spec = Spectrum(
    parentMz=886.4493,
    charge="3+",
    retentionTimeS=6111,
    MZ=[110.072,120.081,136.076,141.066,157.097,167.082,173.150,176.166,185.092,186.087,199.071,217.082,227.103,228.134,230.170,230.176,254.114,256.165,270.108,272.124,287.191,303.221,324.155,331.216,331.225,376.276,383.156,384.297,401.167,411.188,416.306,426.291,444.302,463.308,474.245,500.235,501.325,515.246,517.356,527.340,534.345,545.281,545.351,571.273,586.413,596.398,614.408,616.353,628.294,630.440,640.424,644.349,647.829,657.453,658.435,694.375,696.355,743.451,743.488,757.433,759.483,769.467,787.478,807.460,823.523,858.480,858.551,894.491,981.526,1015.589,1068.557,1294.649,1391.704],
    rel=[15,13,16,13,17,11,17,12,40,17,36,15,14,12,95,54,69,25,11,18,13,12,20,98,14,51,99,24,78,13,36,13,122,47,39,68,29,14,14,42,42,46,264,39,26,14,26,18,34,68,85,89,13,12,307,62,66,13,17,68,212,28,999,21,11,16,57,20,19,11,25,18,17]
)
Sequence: [Acetyl]-AASEVAGVVANAPSPPESSSLC[Carbamidomethyl]ASK[TMT6plex] (99%)
PTMs: acetylation on the N-terminus, carbamidomethylation on C22 and a TMT 6/10/11-plex tag on K25; Molecular formula: C109[13C]4H186N29[15N]O41S; Theoretical neutral mass: 2656.3217 Da; Matched intensity: 25%; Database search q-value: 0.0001; Organism: Homo sapiens; Measured neutral mass: 2656.326 Da; Order taken from the database: A1-A2, V8-S14, P16-E17
Annotated peaks: y(1) 376.276; y(2) 463.308; y(3) 534.345; y(4) 694.375; y(5) 807.460; y(6) 894.491; y(7) 981.526; y(8) 1068.557; y(10) 1294.649; y(10)^2 647.829; y(11) 1391.704; y(11)^2 696.355; b(2) 185.092; b(3) 272.124; b(4) 401.167; b(5) 500.235; b(6) 571.273; b(7) 628.294; b(2)-H2O 167.082; b(3)-H2O 254.114; b(4)-H2O 383.156; a(2) 157.097; int. VAG 228.134; int. GVV 256.165; int. PPE 324.155; int. SPPE 411.188; tag ion 230.170

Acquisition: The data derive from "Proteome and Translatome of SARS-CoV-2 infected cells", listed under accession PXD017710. This one is from Homo sapiens. Sample details: run type: fraction series; material: cells; fraction: 3. Enzyme: trypsin. Spectra were acquired by HCD fragmentation; the instrument was Q Exactive HF.